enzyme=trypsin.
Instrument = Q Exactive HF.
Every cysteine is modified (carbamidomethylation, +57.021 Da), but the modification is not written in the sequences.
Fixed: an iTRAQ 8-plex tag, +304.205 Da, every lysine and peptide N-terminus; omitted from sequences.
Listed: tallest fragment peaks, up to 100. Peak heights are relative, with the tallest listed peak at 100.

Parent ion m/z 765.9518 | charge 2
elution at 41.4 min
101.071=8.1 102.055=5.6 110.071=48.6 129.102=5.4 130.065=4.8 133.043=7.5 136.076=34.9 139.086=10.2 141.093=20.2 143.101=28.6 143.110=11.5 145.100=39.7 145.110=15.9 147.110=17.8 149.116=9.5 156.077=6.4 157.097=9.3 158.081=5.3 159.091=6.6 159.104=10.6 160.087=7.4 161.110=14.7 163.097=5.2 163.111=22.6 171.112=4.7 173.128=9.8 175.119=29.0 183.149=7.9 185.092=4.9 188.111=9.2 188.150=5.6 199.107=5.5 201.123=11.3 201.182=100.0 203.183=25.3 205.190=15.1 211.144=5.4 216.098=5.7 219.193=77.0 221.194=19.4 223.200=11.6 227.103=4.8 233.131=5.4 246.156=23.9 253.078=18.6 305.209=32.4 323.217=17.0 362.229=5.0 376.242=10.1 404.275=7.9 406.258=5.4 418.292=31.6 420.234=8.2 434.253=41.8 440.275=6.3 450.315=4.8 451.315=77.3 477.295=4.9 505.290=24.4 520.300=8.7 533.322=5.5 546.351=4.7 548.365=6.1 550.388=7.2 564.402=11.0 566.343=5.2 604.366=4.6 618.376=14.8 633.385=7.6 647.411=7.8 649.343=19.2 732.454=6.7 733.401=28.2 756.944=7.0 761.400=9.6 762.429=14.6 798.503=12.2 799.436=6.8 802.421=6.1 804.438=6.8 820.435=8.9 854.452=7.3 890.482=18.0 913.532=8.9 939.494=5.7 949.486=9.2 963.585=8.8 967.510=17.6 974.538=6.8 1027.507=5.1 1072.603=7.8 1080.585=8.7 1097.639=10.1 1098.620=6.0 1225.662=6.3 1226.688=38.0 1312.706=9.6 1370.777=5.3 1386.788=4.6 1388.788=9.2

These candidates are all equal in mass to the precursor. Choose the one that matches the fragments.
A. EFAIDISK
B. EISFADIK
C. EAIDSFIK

C
A count of matched b and y ions gives 5 for A, 6 for B and 12 for C.

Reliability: 99%
Fragment ions:
451.32 → y1
564.40 → y2
798.50 → y4
913.53 → y5
1097.64 → y7
434.25 → b1
505.29 → b2
618.38 → b3
733.40 → b4
820.44 → b5
967.51 → b6
1080.59 → b7
802.42 → b5-H2O
949.49 → b6-H2O
406.26 → a1
477.30 → a2
756.94 → parent-H2O++
102.06 → Imm-E